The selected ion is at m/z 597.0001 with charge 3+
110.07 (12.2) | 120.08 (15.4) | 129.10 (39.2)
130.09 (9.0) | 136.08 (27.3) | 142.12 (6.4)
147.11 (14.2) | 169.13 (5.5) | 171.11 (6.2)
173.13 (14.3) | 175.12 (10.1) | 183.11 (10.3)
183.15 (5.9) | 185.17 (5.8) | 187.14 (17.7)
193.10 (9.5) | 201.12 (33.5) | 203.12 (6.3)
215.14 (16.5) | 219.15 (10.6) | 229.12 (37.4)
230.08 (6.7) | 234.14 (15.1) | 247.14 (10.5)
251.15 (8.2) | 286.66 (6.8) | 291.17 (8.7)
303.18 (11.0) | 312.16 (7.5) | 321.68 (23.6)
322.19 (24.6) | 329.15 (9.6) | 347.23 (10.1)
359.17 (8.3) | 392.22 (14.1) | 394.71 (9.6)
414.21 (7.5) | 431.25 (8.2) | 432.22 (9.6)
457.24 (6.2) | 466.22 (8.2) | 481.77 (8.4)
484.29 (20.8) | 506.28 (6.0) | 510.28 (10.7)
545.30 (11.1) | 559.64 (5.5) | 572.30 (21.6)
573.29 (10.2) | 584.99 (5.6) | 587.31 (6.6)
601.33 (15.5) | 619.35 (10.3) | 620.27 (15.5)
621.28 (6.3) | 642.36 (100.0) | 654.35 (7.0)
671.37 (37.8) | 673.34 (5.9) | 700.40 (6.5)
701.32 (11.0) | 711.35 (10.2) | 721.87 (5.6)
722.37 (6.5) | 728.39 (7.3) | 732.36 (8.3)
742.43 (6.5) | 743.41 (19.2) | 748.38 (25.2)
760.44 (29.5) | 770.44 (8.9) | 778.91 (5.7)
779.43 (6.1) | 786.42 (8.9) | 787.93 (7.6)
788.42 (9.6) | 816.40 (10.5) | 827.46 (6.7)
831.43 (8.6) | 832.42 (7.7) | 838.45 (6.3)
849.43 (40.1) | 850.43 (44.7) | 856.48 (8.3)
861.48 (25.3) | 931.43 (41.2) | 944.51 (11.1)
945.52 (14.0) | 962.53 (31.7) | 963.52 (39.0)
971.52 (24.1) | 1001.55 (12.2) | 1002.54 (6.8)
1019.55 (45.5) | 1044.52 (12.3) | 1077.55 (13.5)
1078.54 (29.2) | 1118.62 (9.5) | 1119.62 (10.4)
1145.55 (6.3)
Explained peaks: imm(H) at 110.07, y1-H2O+ at 129.10, y1-NH3+ at 130.09, imm(Y) at 136.08, y1+ at 147.11, a2+ at 187.14, b2+ at 215.14, y2+ at 234.14, b5++ at 286.66, int NDV at 329.15, y3+ at 347.23, int YLH at 414.21, y7++ at 431.25, int KNDV at 457.24, y8++ at 481.77, y4+ at 484.29, b10-H2O++ at 506.28, y9++ at 510.28, b5+ at 572.30, b6-NH3+ at 654.35, b6+ at 671.37, y6-H2O+ at 742.43, y6-NH3+ at 743.41, y6+ at 760.44, b7+ at 770.44, y14++ at 787.93, y14++ M+1 at 788.42, b8+ at 827.46, y15++ at 838.45, y7+ at 861.48, y8-H2O+ at 944.51, y8+ at 962.53, y9-H2O+ at 1001.55, y9-NH3+ at 1002.54, y9+ at 1019.55, y10+ at 1118.62, y10+ M+1 at 1119.62
Likeliest peptide: LTKNDVVGTTYLHLSK
How sure: secure, 99%
Modified residues: none
Theoretical neutral mass: 1787.9781 Da
Error: +0.2 ppm
Taxon: Homo sapiens
Order taken from the database: K3-D5, Y11-L12

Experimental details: The biological material was derived from Homo sapiens. Spectra were acquired by HCD fragmentation.